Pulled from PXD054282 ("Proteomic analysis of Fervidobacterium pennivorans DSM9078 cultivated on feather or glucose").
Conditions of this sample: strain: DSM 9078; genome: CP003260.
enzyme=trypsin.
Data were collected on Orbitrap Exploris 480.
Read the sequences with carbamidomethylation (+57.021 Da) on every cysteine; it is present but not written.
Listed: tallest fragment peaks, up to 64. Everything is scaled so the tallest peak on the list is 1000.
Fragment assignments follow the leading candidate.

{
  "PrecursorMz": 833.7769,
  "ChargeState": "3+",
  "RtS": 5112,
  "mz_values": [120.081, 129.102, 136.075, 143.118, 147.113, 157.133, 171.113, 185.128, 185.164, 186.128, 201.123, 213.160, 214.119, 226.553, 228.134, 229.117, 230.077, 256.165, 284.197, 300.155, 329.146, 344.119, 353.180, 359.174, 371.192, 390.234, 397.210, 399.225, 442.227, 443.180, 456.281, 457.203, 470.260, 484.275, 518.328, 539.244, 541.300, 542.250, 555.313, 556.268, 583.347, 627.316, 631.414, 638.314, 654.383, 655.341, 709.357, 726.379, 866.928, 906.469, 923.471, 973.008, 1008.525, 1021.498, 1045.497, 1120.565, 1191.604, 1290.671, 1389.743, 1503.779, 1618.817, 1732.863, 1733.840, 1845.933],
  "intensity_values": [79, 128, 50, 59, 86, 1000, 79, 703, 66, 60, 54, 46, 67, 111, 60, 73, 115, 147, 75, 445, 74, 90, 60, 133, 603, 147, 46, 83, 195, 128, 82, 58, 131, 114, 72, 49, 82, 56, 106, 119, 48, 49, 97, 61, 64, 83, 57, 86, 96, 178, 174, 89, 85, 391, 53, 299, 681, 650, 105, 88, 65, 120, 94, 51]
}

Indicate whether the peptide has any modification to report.
Nope.

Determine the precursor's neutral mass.
Mass (neutral) 2498.309 Da, computed as (m/z − 1.00728) × 3.

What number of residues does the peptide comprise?
Number of residues: 24.

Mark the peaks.
147.113,y1 +K
390.234,y4 +GSV
518.328,y5 +K
631.414,y6 +L
906.469,y8 +CD
1021.498,y9 +D
1120.565,y10 +V
1191.604,y11 +A
1290.671,y12 +V
1389.743,y13 +V
1503.779,y14 +N
1618.817,y15 +D
1732.863,y16 +N
866.928,y16++
1845.933,y17 +I
923.471,y17++
973.008,y18++ +V
1008.525,y19++ +A
185.128,b2 +AI
256.165,b3 +A
371.192,b4 +D
484.275,b5 +L
555.313,b6 +A
654.383,b7 +V
129.102,y1-H2O
353.180,b4-H2O
157.133,a2
456.281,a5
143.118,int. AV-CO
171.113,int. AV
185.164,int. VI-CO
201.123,int. DL-CO
213.160,int. VI
214.119,int. NV
228.134,int. IN
229.117,int. DL
230.077,int. ND
284.197,int. LAV
300.155,int. IAD
329.146,int. DNV
344.119,int. NDN
399.225,int. DLAV
442.227,int. VIND
457.203,int. INDN

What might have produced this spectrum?
AIADLAVINDNVVAVDCDLKGSVK [near certain]

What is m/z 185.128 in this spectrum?
For m/z 185.128, the assignment is b2: the first 2 residues (AI), charge 1+.

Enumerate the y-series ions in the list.
y1, y4, y5, y6, y8, y9, y10, y11, y12, y13, y14, y15, y16, y17, y18 and y19.

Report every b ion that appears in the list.
b2, b3, b4, b5, b6 and b7.